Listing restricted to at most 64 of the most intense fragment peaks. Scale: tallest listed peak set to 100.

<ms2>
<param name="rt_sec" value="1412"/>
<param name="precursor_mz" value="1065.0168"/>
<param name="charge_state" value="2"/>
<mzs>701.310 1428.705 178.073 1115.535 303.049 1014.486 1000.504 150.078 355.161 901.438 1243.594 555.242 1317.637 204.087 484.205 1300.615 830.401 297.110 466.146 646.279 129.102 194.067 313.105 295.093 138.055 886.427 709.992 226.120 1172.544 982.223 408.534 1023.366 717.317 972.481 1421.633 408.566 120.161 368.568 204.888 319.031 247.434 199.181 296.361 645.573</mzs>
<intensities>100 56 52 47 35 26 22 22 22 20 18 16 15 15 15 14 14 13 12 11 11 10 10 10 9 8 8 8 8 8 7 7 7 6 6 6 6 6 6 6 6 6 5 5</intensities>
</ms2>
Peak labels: 701.310 = y7+ | 1428.705 = b15+ | 1115.535 = b11+ | 1014.486 = y11+ | 1000.504 = b10+ | 355.161 = int. PGAE | 901.438 = b9+ | 1243.594 = b13+ | 555.242 = int. PGAEEA | 484.205 = int. PGAEE | 1300.615 = b14+ | 830.401 = b8+ | 646.279 = b6+ | 886.427 = y9+ | 226.120 = int. PGA | 1172.544 = b12+ | 717.317 = b7+
Potential peptides:
* GESRSEALAVDGAGKPGAEEAQ 90%
Precursor mass error: +7.4 ppm
Intensity explained: 57%
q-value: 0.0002
Protein match: Chromogranin-A (CHGA, P10645)
Location: 268-289
Protein's organism: Homo sapiens
Termini: one end was not made by the enzyme

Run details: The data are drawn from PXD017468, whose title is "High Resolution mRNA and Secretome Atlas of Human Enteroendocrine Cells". Sampled organism(s): Homo sapiens. Conditions of this sample: material: organoid conditioned medium; treatment: forskolin; dose: 10 µM; time: 24 h secretion after 5 days differentiation; extract: 10 kDa filtrate, endogenous peptides. The proteins underwent trypsin digestion. How were the spectra acquired? On Q Exactive HF, using HCD.